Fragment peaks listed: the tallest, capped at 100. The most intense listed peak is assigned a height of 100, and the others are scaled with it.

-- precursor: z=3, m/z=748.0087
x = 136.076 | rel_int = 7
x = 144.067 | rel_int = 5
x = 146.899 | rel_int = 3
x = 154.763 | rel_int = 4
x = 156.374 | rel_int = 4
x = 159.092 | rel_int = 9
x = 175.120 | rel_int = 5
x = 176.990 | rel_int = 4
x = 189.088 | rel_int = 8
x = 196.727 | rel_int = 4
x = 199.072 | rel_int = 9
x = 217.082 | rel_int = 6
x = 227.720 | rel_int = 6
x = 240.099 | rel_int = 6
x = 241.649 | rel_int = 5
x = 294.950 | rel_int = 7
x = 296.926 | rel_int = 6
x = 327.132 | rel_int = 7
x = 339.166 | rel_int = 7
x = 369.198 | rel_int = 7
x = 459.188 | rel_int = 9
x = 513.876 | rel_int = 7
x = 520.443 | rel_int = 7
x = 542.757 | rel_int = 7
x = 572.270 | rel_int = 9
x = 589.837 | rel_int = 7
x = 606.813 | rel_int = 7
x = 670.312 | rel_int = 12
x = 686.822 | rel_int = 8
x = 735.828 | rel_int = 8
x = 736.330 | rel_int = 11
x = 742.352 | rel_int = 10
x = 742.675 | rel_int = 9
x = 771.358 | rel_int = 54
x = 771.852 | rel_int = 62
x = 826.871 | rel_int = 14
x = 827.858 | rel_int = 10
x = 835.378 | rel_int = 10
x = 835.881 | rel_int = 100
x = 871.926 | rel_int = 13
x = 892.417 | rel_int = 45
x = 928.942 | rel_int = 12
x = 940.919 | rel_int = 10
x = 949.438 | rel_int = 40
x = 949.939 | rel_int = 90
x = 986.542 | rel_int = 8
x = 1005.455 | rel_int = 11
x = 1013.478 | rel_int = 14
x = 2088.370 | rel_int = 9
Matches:
1. DTQNLQAQ(+0.98)EEEREFYNAR (0.50)
2. DTQNLQ(+0.98)AQEEEREFYNAR (0.25)
3. DTQNLQAQEEEREFYN(+0.98)AR (0.15)
These differ only in where the modification sits.
Taxon: Homo sapiens
Precursor neutral mass: 2241.004 Da
Explained peaks, taking the likeliest candidate: Y immonium (136.076), y1 (175.120), a2 (189.088), b2-H2O (199.072), b2 (217.082), b3-H2O (327.132), b4 (459.188), y8²⁺ (542.757), b5 (572.270), y11²⁺ (736.330), b7 (771.358), y12²⁺ (771.852), y13-H2O²⁺ (826.871), y13²⁺ (835.881), y14²⁺ (892.417), y15-NH3²⁺ (940.919), y15²⁺ (949.438), y16²⁺ (1013.478)

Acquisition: The material is from Homo sapiens. Digestion: trypsin. Which fragmentation method? HCD.